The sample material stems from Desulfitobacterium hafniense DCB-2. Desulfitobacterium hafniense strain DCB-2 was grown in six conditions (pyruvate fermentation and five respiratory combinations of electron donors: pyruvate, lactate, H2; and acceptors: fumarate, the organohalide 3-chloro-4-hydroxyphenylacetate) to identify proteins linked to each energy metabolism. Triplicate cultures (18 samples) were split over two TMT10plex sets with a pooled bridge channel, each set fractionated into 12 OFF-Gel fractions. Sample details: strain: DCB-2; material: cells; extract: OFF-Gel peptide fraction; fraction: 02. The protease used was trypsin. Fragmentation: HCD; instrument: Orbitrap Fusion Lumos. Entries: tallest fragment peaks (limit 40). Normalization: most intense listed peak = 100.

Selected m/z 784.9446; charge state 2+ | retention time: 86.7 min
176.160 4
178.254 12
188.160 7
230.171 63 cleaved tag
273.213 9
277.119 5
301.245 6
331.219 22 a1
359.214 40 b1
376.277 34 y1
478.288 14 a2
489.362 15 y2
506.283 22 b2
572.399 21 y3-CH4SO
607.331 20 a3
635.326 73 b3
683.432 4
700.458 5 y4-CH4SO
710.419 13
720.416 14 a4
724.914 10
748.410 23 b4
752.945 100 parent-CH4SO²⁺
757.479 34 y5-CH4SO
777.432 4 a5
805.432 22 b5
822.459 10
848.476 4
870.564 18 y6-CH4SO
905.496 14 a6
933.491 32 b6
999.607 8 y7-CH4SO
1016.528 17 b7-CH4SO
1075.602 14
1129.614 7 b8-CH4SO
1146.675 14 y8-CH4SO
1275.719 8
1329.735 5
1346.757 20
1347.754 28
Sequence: (tmt)-EFEIGQM(ox)IK(tmt) - 99%
Modified residues: a TMT 6/10/11-plex tag on the N-terminus, oxidation on M7 and a TMT 6/10/11-plex tag on K9; Molecular formula: C65[13C]8H119N13[15N]2O20S; Calculated mass: 1567.8686 Da; Mass error: +3.9 ppm; Backbone bonds with an ion: 8 of 8; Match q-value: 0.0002; Protein's organism: Desulfitobacterium hafniense; Observed mass: 1567.875 Da